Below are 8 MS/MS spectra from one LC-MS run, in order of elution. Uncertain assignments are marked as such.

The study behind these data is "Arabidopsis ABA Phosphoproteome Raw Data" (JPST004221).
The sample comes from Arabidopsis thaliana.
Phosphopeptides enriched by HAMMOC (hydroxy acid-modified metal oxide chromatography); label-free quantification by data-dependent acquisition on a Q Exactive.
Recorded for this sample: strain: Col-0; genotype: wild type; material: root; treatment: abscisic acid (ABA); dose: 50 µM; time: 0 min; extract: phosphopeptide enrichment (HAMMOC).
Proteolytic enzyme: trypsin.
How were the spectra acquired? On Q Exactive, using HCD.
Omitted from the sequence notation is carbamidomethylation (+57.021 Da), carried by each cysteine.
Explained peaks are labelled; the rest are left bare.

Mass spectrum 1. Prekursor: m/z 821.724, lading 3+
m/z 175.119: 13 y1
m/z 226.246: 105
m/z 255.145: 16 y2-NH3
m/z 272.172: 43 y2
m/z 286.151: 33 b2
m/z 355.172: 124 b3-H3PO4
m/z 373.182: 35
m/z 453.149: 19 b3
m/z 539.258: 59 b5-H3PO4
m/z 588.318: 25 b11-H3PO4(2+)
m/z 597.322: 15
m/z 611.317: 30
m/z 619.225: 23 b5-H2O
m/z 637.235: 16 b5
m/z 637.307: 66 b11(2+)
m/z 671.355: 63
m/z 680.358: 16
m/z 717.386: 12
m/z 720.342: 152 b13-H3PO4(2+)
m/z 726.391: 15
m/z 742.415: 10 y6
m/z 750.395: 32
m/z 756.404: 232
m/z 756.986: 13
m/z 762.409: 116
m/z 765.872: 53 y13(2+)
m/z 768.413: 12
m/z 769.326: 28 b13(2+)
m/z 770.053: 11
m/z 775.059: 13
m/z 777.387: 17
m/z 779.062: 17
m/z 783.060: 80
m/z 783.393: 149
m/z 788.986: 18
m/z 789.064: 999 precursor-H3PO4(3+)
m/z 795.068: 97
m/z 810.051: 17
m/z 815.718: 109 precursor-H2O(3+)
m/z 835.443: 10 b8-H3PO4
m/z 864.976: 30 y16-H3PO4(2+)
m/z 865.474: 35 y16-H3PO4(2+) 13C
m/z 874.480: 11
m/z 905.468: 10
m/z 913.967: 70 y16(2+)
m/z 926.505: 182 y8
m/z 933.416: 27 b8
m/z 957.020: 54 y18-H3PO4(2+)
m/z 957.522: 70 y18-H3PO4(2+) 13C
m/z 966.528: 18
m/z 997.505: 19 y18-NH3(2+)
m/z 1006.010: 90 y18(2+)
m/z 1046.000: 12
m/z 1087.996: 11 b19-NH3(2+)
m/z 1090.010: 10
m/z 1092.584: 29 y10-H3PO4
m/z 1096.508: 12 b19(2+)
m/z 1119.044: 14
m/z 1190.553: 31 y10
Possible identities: {"RES[+79.9663]PSPAKPSRPS[+79.9663]PSQQTIPR": "very likely, 90%"}
Observed mass: 2462.150 Da

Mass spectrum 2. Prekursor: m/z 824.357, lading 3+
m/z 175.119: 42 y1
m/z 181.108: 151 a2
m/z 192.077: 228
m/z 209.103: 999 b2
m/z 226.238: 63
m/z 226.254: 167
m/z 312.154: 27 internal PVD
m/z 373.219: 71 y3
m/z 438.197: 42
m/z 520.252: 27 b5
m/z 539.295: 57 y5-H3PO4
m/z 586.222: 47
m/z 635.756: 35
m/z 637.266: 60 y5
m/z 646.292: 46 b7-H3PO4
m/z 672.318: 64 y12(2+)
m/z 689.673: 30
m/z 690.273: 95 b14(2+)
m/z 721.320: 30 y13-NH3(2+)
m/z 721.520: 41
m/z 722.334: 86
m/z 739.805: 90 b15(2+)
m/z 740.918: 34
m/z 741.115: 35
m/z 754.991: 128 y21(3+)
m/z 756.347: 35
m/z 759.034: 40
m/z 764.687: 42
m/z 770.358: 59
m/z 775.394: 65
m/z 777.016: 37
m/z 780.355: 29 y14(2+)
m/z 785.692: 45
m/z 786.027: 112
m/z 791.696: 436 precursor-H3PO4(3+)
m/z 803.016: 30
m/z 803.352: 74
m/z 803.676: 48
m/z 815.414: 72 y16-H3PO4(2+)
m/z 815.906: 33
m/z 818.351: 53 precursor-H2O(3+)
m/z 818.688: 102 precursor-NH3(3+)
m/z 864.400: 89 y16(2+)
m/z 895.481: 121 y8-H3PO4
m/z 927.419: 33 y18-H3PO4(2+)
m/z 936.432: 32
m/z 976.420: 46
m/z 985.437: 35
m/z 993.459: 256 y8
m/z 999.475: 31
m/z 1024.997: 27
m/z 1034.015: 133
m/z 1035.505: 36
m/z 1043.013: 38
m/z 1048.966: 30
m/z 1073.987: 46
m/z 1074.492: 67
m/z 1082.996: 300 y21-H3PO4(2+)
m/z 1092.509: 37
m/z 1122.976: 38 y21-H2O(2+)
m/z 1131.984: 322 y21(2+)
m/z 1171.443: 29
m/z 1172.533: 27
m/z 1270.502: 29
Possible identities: {"AHPVDGS[+79.9663]PATDGGHVPMKPS[+79.9663]PTR": "very likely, 90%"}
Observed mass: 2470.049 Da

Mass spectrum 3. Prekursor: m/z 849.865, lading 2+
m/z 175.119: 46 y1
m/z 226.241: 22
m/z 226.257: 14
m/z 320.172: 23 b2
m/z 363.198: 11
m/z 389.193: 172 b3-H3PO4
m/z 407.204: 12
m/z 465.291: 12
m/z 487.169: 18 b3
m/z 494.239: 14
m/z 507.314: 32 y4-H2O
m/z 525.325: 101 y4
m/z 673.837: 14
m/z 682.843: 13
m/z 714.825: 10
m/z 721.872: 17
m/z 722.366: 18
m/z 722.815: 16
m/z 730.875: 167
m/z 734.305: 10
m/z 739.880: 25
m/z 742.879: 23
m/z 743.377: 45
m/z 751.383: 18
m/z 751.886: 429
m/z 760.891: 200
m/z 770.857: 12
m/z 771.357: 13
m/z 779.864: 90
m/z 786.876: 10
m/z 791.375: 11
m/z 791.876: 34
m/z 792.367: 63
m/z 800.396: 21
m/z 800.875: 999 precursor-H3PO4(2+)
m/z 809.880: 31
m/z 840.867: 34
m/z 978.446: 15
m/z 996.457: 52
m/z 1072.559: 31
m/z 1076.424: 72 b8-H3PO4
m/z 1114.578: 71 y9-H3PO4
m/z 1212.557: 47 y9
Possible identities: {"RYS[+79.9663]PPYYS[+79.9663]PPRR": "very likely, 90%"}
Observed mass: 1697.715 Da

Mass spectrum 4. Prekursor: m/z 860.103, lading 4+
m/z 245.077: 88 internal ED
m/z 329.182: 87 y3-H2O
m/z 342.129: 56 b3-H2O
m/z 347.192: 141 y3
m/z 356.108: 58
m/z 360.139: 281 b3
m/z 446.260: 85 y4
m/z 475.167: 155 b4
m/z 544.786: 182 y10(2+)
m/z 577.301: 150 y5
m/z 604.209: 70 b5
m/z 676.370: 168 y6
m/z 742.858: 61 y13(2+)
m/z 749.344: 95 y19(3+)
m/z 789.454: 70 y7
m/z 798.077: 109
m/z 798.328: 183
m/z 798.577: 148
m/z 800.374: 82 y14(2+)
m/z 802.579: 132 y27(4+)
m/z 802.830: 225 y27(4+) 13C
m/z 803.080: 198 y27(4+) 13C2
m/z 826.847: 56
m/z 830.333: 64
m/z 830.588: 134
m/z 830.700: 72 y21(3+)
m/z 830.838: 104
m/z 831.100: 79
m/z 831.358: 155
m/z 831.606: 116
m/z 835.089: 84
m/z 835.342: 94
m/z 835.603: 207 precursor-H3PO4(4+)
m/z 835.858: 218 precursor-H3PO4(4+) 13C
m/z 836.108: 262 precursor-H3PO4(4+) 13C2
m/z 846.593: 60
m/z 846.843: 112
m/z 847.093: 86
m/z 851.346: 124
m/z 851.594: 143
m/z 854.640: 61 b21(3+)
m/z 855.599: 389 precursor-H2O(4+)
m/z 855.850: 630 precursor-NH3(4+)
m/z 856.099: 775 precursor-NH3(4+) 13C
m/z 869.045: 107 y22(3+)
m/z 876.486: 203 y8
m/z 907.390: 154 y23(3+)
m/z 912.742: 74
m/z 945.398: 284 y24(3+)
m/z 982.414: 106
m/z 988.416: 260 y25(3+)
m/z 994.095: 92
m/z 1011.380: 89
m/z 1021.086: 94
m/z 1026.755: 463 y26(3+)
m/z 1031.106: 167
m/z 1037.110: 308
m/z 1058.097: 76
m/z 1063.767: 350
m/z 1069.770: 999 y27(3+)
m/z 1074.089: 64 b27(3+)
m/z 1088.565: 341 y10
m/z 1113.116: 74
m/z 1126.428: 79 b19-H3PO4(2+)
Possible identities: {"TEEDENDDEDHEHKDDKTS[+79.9663]PDSIVMVEAK": "very likely, 85%", "TEEDENDDEDHEHKDDKT[+79.9663]SPDSIVMVEAK": "long shot, 10%"}
Observed mass: 3436.383 Da

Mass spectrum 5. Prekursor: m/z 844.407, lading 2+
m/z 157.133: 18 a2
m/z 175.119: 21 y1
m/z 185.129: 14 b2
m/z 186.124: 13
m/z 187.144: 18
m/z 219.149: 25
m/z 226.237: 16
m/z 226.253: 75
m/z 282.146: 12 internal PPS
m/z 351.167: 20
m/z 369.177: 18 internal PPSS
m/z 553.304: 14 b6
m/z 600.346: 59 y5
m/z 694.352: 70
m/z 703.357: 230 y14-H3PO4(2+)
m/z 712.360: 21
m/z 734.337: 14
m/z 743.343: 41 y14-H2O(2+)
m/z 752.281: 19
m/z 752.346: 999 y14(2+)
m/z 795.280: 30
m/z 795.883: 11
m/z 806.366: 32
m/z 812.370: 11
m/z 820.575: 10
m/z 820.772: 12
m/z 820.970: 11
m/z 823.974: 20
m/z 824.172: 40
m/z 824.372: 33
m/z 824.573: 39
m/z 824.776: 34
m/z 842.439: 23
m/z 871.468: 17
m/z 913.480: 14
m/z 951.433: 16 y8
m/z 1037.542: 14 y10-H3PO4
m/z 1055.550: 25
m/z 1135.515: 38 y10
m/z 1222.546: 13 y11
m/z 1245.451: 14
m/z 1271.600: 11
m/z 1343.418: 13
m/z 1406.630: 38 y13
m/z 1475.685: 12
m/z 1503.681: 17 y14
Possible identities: {"ALPPSSPSPSS[+79.9663]PSLQR": "toss-up, 40%", "ALPPSSPS[+79.9663]PSSPSLQR": "long shot, 30%", "ALPPSSPSPS[+79.9663]SPSLQR": "long shot, 10%", "ALPPSS[+79.9663]PSPSSPSLQR": "long shot, 5%"}
Observed mass: 1686.799 Da

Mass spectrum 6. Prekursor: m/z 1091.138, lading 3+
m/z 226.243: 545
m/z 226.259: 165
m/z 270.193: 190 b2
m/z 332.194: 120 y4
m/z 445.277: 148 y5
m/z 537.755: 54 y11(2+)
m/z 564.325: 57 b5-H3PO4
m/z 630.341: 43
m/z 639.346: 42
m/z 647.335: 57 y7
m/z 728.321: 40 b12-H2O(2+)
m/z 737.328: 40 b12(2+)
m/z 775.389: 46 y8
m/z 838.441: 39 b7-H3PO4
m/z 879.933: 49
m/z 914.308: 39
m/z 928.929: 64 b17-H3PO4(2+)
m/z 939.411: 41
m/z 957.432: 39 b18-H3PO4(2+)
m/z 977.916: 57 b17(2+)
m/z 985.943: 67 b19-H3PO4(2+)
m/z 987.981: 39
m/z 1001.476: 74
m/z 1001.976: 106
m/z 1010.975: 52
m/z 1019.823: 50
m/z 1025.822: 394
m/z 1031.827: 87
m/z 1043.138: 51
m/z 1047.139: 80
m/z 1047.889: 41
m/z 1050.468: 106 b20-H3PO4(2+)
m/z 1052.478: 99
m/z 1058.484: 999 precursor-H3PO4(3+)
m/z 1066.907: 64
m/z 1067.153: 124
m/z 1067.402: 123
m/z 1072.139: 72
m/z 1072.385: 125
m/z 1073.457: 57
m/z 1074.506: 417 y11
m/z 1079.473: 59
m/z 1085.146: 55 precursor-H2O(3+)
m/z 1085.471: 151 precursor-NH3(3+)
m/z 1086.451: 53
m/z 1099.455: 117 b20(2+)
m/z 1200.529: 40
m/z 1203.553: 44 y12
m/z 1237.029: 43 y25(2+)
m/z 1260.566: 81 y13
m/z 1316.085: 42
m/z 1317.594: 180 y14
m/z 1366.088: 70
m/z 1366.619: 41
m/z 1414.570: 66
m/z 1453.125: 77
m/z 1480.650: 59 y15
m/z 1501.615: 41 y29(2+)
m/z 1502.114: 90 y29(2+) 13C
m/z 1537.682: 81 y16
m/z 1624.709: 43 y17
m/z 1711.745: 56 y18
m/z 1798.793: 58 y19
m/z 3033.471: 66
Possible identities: {"RLPS[+79.9663]QHHLS[+79.9663]GSLSSSGYGGEPSDQSDIGGAK": "toss-up, 50%", "RLPS[+79.9663]QHHLSGS[+79.9663]LSSSGYGGEPSDQSDIGGAK": "long shot, 35%"}
Observed mass: 3270.392 Da

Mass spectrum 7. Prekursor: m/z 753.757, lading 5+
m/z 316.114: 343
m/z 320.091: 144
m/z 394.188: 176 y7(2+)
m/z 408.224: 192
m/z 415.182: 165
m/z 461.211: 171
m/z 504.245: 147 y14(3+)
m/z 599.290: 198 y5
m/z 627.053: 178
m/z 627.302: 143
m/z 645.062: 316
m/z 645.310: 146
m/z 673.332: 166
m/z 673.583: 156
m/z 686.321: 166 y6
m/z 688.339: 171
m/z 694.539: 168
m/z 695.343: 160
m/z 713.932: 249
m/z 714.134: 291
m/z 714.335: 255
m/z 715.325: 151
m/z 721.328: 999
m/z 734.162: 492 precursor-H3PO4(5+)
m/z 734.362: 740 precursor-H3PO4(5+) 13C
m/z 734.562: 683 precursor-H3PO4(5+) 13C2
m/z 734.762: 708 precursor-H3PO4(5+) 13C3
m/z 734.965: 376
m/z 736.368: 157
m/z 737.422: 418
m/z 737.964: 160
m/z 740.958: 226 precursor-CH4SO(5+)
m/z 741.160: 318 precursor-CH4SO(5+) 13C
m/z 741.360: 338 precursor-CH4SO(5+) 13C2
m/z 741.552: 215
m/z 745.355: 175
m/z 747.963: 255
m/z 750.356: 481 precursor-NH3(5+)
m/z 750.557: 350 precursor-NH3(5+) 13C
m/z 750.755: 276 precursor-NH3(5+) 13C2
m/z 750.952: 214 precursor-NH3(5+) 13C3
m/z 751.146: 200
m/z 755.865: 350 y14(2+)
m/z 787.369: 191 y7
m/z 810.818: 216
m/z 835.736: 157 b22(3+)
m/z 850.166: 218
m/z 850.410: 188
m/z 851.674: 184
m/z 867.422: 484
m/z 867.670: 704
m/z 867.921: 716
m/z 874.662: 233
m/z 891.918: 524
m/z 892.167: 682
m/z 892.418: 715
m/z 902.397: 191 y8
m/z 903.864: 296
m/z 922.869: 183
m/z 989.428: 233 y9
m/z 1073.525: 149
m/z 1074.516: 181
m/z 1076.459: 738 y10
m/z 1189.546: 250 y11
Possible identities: {"S[+79.9663]IADM[+15.9949]IQRPHSAGNRPIAQDIHAISSDTSSEHAR": "likely, 80%", "SIADM[+15.9949]IQRPHS[+79.9663]AGNRPIAQDIHAISSDTSSEHAR": "long shot, 10%"}
Observed mass: 3763.749 Da

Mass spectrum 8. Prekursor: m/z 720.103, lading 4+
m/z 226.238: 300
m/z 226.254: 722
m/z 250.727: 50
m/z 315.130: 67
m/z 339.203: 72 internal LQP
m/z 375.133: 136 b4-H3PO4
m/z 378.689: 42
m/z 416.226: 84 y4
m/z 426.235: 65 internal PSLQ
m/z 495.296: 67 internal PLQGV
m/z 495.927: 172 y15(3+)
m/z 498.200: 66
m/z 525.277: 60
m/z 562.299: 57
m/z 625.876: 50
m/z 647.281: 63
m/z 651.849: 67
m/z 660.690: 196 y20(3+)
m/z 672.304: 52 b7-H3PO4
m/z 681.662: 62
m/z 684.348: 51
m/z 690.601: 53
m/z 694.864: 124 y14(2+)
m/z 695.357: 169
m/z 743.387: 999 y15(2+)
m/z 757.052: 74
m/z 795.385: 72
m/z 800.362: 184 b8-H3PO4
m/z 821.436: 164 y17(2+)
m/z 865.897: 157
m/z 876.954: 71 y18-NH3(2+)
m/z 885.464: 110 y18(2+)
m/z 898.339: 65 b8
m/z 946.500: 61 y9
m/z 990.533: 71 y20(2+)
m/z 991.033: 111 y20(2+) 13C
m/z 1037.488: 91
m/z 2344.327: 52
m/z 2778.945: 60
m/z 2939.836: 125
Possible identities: {"S[+79.9663]M[+15.9949]SAPSLQPLQGVPSGGLQSSEVKPSGR": "toss-up, 45%", "SM[+15.9949]S[+79.9663]APSLQPLQGVPSGGLQSSEVKPSGR": "long shot, 25%", "SM[+15.9949]SAPS[+79.9663]LQPLQGVPSGGLQSSEVKPSGR": "long shot, 15%"}
Observed mass: 2876.383 Da